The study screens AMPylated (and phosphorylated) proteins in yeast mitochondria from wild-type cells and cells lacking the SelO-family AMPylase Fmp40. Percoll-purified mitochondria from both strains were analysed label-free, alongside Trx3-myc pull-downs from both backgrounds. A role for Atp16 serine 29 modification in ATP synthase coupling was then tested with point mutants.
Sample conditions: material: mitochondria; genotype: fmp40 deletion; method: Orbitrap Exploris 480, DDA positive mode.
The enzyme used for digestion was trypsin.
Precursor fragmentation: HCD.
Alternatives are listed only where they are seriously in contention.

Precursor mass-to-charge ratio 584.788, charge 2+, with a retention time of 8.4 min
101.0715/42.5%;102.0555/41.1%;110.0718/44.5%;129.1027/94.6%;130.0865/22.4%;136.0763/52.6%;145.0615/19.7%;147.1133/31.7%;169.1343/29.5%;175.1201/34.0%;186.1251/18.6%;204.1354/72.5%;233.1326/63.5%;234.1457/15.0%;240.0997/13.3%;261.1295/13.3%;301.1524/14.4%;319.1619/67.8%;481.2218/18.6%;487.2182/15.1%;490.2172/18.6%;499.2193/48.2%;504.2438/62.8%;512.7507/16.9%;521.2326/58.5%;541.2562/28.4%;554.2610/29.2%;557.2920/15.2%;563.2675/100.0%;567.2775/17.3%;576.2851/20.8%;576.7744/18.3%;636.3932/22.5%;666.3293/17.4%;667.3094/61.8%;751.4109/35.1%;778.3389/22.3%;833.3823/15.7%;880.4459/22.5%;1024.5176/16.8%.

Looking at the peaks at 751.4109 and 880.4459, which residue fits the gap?
The match is glutamate (E): gap 129.0350, residue mass 129.0426.

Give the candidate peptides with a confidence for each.
1) GSGSEDSFVKR (99%)

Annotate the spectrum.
[(504.2438, "y9-NH3++"), (102.0555, "Imm-E"), (751.4109, "y6"), (175.1201, "y1"), (636.3932, "y5"), (880.4459, "y7"), (145.0615, "b2"), (512.7507, "y9++"), (1024.5176, "y9")]

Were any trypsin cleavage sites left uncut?
1, after K10.

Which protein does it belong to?
F(1)-ATPase inhibitor IF(1), mitochondrial (INH1, P01097), residues 32 to 42.

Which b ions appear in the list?
b2.

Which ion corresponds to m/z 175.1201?
At m/z 175.1201 the ion is y1, which denotes the last residue (R), charge 1+.